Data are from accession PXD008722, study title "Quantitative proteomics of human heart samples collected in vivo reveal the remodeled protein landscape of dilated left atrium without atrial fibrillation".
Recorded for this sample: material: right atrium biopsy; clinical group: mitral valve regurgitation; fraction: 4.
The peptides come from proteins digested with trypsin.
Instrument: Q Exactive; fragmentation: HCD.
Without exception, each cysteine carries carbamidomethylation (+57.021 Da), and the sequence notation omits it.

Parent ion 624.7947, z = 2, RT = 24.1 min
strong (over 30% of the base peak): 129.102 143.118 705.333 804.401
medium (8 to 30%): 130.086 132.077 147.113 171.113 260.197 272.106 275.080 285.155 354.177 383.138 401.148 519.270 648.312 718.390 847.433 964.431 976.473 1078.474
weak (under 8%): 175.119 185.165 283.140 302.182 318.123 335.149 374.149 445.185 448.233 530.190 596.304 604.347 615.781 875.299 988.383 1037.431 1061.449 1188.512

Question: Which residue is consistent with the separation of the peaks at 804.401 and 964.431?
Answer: Difference 160.030, in line with cysteine (C) with carbamidomethylation (residue mass 160.031).

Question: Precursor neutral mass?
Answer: That works out to 1247.575 Da: (m/z − 1.00728) × 2.

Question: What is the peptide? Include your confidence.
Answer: AVNCVGEAICR
ID confidence: almost certain

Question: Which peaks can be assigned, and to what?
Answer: a2 143.118, b2 171.113, y1 175.119, NC internal 275.080, b3 285.155, y2-NH3 318.123, y2 335.149, VNC internal 374.149, b4 445.185, y3 448.233, y4 519.270, y5 648.312, y6 705.333, y7 804.401, y8 964.431, y9-NH3 1061.449, y9 1078.474

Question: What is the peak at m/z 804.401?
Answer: m/z 804.401 = y7; the last 7 residues (VGEAICR), charge 1+.